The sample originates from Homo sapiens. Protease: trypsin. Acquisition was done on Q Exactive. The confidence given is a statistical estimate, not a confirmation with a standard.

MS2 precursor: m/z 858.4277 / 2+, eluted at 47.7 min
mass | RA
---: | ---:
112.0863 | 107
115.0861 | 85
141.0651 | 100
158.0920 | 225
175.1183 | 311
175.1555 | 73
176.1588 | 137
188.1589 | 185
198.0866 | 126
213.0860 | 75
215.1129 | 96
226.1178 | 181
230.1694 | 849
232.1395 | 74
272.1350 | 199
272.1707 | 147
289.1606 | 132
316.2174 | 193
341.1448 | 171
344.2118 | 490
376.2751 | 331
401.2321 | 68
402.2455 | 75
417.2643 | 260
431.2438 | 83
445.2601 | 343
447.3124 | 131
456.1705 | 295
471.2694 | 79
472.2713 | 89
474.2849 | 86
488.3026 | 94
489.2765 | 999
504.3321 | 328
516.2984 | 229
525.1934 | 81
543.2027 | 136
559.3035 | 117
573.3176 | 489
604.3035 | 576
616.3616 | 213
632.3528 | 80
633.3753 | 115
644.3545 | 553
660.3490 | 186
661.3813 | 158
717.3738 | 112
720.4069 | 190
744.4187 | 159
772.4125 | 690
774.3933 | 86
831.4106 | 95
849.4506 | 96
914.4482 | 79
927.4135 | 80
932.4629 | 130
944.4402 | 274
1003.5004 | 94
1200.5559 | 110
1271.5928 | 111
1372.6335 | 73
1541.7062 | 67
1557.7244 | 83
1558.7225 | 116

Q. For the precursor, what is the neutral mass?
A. The calculation (m/z − 1.00728) × 2 returns 1714.841 Da.

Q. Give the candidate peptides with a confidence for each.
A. [TMT6plex]-NTAGAQPQDDSIGGR (99%)

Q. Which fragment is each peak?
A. y_5+ 489.28; intact tag 230.17; b_6+ 772.41; y_6+ 604.30; b_5+ 644.35; b_1+ 344.21; b_4+ 573.32; b_2+ 445.26; y_1+ 175.12; internal PQDD 456.17; y_9+ 944.44; a_2+ 417.26; b_3+ 516.30; y_1-NH3+ 158.09; a_5+ 616.36; y_3-NH3+ 272.14; a_1+ 316.22; internal QP 226.12; internal PQD 341.14; a_6+ 744.42; internal PQDDS 543.20; y_3+ 289.16; y_13+ 1271.59; y_12+ 1200.56; Imm-R-NH3 112.09; y_2-NH3+ 215.11; a_3+ 488.30; y_9-NH3+ 927.41; y_5-H2O+ 471.27; y_4+ 402.25; y_2+ 232.14; y_14+ 1372.63

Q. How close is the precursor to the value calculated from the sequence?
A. Error in ppm: -1.7 (calculated m/z 858.4291).

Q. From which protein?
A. E3 ubiquitin-protein ligase TRIP12 (TRIP12, Q14669), residues 19 to 33.